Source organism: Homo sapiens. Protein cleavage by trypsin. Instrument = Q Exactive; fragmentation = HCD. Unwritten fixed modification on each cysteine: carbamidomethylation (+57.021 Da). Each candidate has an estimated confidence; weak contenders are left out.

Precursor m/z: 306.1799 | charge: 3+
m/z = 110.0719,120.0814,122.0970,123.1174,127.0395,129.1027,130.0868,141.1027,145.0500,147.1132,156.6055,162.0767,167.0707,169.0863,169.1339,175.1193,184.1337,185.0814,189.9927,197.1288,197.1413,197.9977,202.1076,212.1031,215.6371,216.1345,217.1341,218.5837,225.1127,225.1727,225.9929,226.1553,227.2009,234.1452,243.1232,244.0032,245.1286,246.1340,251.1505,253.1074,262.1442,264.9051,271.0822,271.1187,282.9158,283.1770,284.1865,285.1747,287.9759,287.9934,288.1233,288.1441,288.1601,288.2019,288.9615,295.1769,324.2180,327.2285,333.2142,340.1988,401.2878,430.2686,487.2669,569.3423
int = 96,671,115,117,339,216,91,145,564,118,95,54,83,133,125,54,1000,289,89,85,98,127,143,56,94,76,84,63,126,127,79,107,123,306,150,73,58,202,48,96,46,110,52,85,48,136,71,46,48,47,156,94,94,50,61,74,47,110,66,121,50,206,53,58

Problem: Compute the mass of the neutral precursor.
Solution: 915.518 Da = 3 × (m/z − 1.00728).

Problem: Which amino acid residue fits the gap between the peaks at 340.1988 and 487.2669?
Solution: Gap of 147.0681 observed, consistent with residue mass 147.0684 for phenylalanine (F).

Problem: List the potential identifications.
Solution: K[GG]PFPVSK
Match confidence: 99%

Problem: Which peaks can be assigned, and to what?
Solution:
* 120.0814 = imm. F
* 129.1027 = y1-H2O
* 130.0868 = y1-NH3
* 147.1132 = y1
* 215.6371 = y4^2
* 216.1345 = y2-H2O
* 234.1452 = y2
* 333.2142 = y3
* 340.1988 = b2
* 430.2686 = y4
* 487.2669 = b3

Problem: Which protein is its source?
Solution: TATA box-binding protein-associated factor RNA polymerase I subunit B (TAF1B, Q53T94), residues 174 to 180.

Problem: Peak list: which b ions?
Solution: b2 and b3.